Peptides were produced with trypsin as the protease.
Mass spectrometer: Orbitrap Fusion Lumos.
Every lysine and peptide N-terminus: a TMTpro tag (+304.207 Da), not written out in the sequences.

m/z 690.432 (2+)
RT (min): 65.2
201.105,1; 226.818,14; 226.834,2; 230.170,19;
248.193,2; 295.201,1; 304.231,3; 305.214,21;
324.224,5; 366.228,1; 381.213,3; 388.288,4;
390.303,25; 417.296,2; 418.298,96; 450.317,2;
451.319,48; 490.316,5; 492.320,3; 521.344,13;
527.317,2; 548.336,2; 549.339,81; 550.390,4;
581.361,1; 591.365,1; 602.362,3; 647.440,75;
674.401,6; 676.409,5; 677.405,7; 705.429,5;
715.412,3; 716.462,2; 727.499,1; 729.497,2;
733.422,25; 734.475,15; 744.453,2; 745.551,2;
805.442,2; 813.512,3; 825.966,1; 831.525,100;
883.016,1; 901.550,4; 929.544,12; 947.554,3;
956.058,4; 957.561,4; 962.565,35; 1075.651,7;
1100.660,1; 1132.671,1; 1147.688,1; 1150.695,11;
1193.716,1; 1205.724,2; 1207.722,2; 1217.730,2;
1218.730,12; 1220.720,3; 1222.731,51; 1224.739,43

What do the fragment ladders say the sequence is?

The 2+ precursor ion, m/z 690.432, has neutral mass 1378.849 Da.

y-ion ladder, read starting at the C-terminus, from H2O plus a proton (19.018):
y1 451.319: +432.301 = K(+304.21)
y2 550.390: +99.071 = V
y3 647.440: +97.050 = P
y4 734.475: +87.035 = S
y5 831.525: +97.050 = P
y6 962.565: +131.040 = M
How far from the last y ion to MH+? 417.29 = L/I with the terminal +304.21

Beginning at a proton (1.007), read the b ions from the N-terminus:
b1 418.298: +417.291 = L/I with the terminal +304.21
b2 549.339: +131.041 = M
b4 733.422: +184.083 = a gap, perhaps P + S
b6 929.544: +196.122 = a gap, perhaps P + V
What is left from the last b ion to MH+ less water: 432.30 = K(+304.21)

The peptide comes out as LMPSPVK, calculated mass 1378.850 Da. Caveat: nothing in these steps tells L from I.

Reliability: 0.99
Fragment annotation: cleaved tag 305.214; internal-PSPV 381.213; a1 390.303; b1 418.298; y1 451.319; a2 521.344; b2 549.339; y2 550.390; y3 647.440; a4 705.429; b4-H2O 715.412; y4-H2O 716.462; b4 733.422; y4 734.475; y5-H2O 813.512; y5 831.525; a6 901.550; b6 929.544; y6 962.565